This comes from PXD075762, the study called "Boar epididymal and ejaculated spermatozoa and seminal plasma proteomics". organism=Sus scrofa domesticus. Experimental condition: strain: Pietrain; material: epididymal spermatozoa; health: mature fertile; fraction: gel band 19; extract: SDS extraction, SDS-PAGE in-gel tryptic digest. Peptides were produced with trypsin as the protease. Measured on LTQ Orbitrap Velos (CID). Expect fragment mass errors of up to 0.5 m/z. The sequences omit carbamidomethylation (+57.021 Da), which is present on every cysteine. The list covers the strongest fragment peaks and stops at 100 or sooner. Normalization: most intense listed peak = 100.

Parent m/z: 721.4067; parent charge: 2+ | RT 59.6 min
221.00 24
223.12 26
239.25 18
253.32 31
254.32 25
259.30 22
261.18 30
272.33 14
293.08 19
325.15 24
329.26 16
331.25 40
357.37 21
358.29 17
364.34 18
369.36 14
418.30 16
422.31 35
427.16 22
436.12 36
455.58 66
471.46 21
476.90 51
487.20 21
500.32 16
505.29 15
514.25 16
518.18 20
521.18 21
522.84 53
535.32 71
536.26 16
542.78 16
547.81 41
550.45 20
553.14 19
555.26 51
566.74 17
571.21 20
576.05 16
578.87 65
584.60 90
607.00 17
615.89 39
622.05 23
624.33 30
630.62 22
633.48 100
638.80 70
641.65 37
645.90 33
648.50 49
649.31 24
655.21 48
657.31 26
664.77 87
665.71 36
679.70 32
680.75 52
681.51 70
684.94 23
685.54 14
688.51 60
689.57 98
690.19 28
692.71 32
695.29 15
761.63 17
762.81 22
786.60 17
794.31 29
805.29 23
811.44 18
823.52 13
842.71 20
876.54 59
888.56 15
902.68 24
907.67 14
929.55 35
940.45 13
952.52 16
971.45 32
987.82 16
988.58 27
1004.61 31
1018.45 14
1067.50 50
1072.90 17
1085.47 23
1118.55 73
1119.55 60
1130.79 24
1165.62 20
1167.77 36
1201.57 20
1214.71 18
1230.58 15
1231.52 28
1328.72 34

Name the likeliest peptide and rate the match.
- LPINQDLLLM[+15.9949]QK (0.99)

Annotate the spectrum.
422.31  y3+
535.32  y4+
536.26  y4+ iso1
648.50  y5+
649.31  y5+ iso1
681.51  b6+
761.63  y6+
794.31  b7+
876.54  y7+
907.67  b8+
1004.61  y8+
1118.55  y9+
1119.55  y9+ iso1
1167.77  b10+
1214.71  y10-NH3+
1231.52  y10+
1328.72  y11+